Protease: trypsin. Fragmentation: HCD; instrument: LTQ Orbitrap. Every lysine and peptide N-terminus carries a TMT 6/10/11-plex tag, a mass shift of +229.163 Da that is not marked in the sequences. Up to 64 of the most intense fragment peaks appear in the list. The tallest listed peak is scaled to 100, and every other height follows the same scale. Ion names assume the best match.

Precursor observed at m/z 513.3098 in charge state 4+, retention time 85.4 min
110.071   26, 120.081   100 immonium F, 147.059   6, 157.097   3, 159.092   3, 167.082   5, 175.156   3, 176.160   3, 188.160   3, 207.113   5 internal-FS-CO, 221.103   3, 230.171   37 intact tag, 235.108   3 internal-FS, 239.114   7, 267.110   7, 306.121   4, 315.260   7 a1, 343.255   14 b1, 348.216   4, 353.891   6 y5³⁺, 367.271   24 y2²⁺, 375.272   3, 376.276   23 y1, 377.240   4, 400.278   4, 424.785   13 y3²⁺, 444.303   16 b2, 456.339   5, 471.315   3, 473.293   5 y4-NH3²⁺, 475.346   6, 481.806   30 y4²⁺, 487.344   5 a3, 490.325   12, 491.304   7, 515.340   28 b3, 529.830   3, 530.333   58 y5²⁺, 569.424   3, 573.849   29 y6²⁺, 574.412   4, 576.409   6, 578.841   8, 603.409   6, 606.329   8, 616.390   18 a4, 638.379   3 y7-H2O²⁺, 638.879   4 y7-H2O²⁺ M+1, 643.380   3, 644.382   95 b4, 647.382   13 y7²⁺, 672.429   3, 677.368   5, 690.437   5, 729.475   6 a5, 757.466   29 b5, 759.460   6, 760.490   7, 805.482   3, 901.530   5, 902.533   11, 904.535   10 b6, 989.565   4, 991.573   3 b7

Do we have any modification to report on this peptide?
Negative.

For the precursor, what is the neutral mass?
Applying (m/z − 1.00728) × 4 yields 2049.210 Da.

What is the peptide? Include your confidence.
ITAEIFSPNDKK
Conf.: confident